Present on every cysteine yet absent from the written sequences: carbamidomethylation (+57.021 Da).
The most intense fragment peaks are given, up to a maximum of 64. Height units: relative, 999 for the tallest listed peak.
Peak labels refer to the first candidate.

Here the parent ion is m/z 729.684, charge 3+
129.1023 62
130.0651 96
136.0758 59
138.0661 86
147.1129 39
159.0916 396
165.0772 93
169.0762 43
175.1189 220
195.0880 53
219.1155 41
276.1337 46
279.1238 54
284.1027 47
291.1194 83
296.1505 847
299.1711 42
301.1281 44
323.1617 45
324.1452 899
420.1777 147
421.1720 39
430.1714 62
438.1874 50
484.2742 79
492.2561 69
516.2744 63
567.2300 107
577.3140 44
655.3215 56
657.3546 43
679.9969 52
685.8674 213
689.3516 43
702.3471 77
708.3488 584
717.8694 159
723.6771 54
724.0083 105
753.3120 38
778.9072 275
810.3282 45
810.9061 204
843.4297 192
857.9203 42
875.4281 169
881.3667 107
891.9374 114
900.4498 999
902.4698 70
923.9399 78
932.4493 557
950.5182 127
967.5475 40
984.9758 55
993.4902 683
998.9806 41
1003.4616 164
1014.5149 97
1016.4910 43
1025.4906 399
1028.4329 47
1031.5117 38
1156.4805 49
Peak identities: Imm-W = 159.0916, y1 = 175.1189, internal FQ = 276.1337, a2 = 296.1505, internal WN = 301.1281, b2 = 324.1452, b3-H2O = 420.1777, internal WNE = 430.1714, b3 = 438.1874, y8-CH4SO^2 = 484.2742, y8^2 = 516.2744, b4 = 567.2300, y11-CH4SO^2 = 657.3546, y12-CH4SO^2 = 685.8674, y11^2 = 689.3516, parent-CH4SO^3 = 708.3488, y12^2 = 717.8694, parent-H2O^3 = 723.6771, parent-NH3^3 = 724.0083, b5 = 753.3120, y13-CH4SO^2 = 778.9072, b6 = 810.3282, y13^2 = 810.9061, y14-CH4SO^2 = 843.4297, y14^2 = 875.4281, b7 = 881.3667, y15-CH4SO^2 = 900.4498, y15-NH3^2 = 923.9399, y15^2 = 932.4493, y8-CH4SO = 967.5475, y16-CH4SO^2 = 993.4902, y8-NH3 = 1014.5149, y16-H2O^2 = 1016.4910, y16^2 = 1025.4906, b8 = 1028.4329
Best match: HWNEWGAFQPQM(ox)QSLRR 0.99
Modifications: oxidation on M12 | Formula: C97H139N31O26S | Intensity explained: 81% | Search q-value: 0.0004 | From protein: Beta-crystallin B1 (CRYBB1, P53674) | Location: 215-231 | Precursor neutral mass: 2186.030 Da | Residues the ladder does not order: P10-R16

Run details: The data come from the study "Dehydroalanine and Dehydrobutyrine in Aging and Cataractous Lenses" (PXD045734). The origin of the sample is Homo sapiens. Sample conditions: material: lens fiber cells; extract: urea-insoluble fraction; lens region: cortex. The protease used was trypsin. Which instrument and fragmentation? Q Exactive and HCD.